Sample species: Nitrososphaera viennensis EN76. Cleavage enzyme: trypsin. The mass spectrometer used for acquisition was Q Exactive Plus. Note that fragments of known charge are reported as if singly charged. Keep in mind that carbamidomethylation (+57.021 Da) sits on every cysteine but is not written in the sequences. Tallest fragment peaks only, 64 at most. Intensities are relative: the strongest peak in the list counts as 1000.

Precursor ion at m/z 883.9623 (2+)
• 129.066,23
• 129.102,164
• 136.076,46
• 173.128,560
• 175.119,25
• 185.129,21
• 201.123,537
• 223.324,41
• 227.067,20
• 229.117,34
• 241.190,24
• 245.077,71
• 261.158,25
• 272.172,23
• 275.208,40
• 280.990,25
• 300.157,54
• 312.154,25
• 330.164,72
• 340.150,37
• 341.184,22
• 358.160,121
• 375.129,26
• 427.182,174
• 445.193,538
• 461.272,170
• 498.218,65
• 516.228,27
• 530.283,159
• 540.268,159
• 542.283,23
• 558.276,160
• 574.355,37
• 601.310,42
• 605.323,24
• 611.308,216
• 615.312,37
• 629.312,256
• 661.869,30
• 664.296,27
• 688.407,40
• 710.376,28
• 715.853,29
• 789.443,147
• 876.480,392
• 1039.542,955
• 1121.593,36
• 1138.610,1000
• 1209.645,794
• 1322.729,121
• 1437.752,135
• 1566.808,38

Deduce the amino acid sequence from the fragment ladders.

The precursor has m/z 883.9623 and charge 2+, which gives a neutral mass of 1765.910 Da.

In the y series, reading runs from the C-terminus and begins at water plus a proton (19.018):
y2 275.208: +256.190 = tentatively K + K
y 461.272: +186.064 = possibly W, or A + D, or E + G (order not shown)
y 574.355: +113.083 = L/I
y 789.443: +215.088 = possibly N + T, or Q + S (order not shown)
y 876.480: +87.037 = S
y 1039.542: +163.062 = Y
y 1138.610: +99.068 = V
y 1209.645: +71.035 = A
y 1322.729: +113.084 = L/I
y 1437.752: +115.023 = D
y 1566.808: +129.056 = E
Subtracting the last y ion from MH+: 200.11 = possibly L/I + S, or T + V (order not shown)

We read the b series from the N-terminus, starting from a proton (1.007):
b2 201.123: +200.116 = possibly L/I + S, or T + V (order not shown)
b3 330.164: +129.041 = E
b4 445.193: +115.029 = D
b5 558.276: +113.083 = L/I
b6 629.312: +71.036 = A

Together the steps give <200.116>EDLAVYS<215.088>L<186.064><256.190>, with each open stretch written as its mass. L = Leu or Ile.

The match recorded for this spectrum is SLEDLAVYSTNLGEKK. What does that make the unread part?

SL weighs 200.116, for the gap of 200.116.
TN weighs 215.091, for the gap of 215.088.
GE weighs 186.064, for the gap of 186.064.
KK weighs 256.190, for the gap of 256.190.
Peptide mass: 1765.910 Da (calculated).

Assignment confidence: confident
Ion assignments: 275.208 = y(2), 461.272 = y(4), 574.355 = y(5), 789.443 = y(7), 876.480 = y(8), 1039.542 = y(9), 1138.610 = y(10), 1209.645 = y(11), 605.323 = y(11)++, 1322.729 = y(12), 661.869 = y(12)++, 1437.752 = y(13), 1566.808 = y(14), 201.123 = b(2), 330.164 = b(3), 445.193 = b(4), 558.276 = b(5), 629.312 = b(6), 129.102 = y(1)-H2O, 312.154 = b(3)-H2O, 427.182 = b(4)-H2O, 540.268 = b(5)-H2O, 611.308 = b(6)-H2O, 710.376 = b(7)-H2O, 173.128 = a(2), 530.283 = a(5), 185.129 = LA internal, 227.067 = ED-H2O internal, 229.117 = DL internal, 245.077 = ED internal, 300.157 = DLA internal, 340.150 = LED-H2O internal, 358.160 = LED internal, 136.076 = imm. Y